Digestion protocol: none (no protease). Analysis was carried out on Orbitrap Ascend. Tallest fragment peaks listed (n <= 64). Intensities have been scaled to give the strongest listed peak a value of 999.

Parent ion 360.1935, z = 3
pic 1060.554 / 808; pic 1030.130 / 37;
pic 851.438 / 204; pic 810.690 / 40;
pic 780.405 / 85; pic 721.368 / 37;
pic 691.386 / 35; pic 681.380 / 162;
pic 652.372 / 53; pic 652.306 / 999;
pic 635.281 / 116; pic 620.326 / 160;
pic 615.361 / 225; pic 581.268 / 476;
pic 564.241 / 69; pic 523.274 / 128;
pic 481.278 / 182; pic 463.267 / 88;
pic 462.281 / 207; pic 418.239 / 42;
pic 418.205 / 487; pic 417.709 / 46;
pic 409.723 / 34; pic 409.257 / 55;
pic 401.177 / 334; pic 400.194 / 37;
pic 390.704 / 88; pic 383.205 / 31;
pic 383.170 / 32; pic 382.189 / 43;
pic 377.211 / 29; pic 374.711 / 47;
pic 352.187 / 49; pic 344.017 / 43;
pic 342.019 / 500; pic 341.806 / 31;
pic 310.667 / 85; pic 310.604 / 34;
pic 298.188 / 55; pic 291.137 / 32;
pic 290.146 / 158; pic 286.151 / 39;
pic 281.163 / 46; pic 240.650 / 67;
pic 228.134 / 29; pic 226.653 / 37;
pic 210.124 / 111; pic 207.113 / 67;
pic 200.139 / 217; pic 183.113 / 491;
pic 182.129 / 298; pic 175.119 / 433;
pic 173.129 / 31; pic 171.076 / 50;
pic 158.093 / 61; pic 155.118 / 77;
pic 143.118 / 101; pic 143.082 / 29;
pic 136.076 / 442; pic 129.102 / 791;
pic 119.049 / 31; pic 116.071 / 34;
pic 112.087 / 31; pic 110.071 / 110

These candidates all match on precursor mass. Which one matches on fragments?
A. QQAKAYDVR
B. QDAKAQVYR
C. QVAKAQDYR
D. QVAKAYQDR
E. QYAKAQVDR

The peptide is QVAKAYQDR (D). Series b and y, matched ions: 1 for A, 2 for B, 8 for C, 10 for D and 2 for E.

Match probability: 99%
Annotated peaks: 112.087 [imm. R-NH3], 136.076 [imm. Y], 158.093 [y1-NH3], 175.119 [y1], 200.139 [a2], 210.124 [b2-H2O], 228.134 [b2], 240.650 [b5-H2O++], 281.163 [b3-H2O], 290.146 [y2], 291.137 [y4++], 382.189 [y6-NH3++], 390.704 [y6++], 400.194 [y3-H2O], 401.177 [y3-NH3], 409.257 [b4-H2O], 417.709 [y7-NH3++], 418.205 [y3], 481.278 [b5-NH3], 564.241 [y4-NH3], 581.268 [y4], 635.281 [y5-NH3], 652.306 [y5], 780.405 [y6], 851.438 [y7]